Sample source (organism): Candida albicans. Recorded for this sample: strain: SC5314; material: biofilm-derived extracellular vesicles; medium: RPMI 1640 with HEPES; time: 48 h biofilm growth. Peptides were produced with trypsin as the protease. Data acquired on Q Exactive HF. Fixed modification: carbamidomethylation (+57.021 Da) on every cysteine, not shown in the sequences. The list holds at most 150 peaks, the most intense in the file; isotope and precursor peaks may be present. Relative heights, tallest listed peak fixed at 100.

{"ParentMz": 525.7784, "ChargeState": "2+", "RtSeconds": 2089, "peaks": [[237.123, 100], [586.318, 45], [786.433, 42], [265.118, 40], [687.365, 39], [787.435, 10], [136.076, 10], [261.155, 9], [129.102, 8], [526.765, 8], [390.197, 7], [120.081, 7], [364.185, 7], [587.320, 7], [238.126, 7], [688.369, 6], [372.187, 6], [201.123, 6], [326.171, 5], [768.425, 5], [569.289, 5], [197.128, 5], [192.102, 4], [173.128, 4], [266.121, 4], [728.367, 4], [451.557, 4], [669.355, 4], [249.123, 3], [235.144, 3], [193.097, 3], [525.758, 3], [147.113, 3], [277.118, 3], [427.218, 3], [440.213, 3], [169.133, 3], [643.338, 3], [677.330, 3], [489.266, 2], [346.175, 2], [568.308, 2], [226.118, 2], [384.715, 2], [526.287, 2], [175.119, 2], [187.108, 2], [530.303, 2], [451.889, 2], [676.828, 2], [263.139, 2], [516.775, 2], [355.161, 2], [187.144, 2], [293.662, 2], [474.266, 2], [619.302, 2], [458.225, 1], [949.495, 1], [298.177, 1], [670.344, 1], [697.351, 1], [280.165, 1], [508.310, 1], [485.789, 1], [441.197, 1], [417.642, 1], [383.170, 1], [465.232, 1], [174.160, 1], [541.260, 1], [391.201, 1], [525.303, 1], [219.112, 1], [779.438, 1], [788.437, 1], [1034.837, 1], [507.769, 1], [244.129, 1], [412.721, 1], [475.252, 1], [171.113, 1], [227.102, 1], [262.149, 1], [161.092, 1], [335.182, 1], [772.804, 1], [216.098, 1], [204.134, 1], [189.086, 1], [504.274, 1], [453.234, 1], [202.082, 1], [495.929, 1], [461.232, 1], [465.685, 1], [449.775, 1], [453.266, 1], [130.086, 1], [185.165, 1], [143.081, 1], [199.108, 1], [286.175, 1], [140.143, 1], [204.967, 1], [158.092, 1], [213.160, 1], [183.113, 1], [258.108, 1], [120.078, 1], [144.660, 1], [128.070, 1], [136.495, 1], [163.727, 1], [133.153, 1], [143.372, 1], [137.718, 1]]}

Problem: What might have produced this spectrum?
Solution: TYVTPVENK
Estimated confidence: 99%
Other candidates: -

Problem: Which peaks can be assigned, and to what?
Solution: 129.102 [y1-H2O], 130.086 [y1-NH3], 136.076 [immonium Y], 147.113 [y1], 169.133 [internal PV-CO], 171.113 [internal TP-CO], 173.128 [internal VT-CO], 183.113 [internal VT-H2O], 197.128 [internal PV], 199.108 [internal TP], 201.123 [internal VT], 235.144 [internal YV-CO], 237.123 [a2], 238.126 [a2 iso1], 244.129 [y2-NH3], 261.155 [y2], 263.139 [internal YV], 265.118 [b2], 266.121 [b2 iso1], 280.165 [internal VTP-H2O], 293.662 [y5++], 298.177 [internal VTP], 326.171 [internal PVE], 335.182 [y6-H2O++], 346.175 [b3-H2O], 364.185 [b3], 372.187 [y3-H2O], 384.715 [y7-H2O++], 390.197 [y3], 391.201 [y3 iso1], 427.218 [internal TPVE], 440.213 [internal PVEN], 465.232 [b4], 475.252 [y8++], 489.266 [y4], 516.775 [parent-H2O++], 568.308 [y5-H2O], 569.289 [y5-NH3], 586.318 [y5], 587.320 [y5 iso1], 643.338 [b6-H2O], 669.355 [y6-H2O], 670.344 [y6-NH3], 687.365 [y6], 688.369 [y6 iso1], 768.425 [y7-H2O], 786.433 [y7], 787.435 [y7 iso1], 788.437 [y7 iso2], 949.495 [y8]